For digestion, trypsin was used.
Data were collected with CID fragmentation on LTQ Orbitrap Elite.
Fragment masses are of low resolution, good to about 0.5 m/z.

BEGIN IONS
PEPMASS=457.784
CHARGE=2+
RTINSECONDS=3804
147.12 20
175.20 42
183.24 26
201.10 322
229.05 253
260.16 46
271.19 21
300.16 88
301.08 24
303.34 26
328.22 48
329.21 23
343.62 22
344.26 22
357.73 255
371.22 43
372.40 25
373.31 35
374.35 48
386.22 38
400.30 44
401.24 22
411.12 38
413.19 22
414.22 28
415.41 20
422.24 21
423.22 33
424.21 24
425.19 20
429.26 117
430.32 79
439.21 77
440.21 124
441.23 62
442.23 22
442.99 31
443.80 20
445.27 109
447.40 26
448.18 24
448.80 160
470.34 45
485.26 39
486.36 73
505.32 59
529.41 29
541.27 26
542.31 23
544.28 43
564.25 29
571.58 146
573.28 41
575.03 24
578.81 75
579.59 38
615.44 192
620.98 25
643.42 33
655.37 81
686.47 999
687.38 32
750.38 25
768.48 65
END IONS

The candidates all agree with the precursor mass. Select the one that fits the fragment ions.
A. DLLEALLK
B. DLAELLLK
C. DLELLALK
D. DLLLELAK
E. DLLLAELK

B
The b and y ion matches total 11 for A, 14 for B, 9 for C, 7 for D and 9 for E.

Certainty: confident
Labelled peaks: 147.12 is y1; 260.16 is y2; 373.31 is y3; 486.36 is y4; 615.44 is y5; 686.47 is y6; 229.05 is b2; 300.16 is b3; 429.26 is b4; 542.31 is b5; 655.37 is b6; 768.48 is b7; 411.12 is b4-H2O; 750.38 is b7-H2O; 201.10 is a2; 448.80 is precursor-H2O(2+); 687.38 is y6 isotope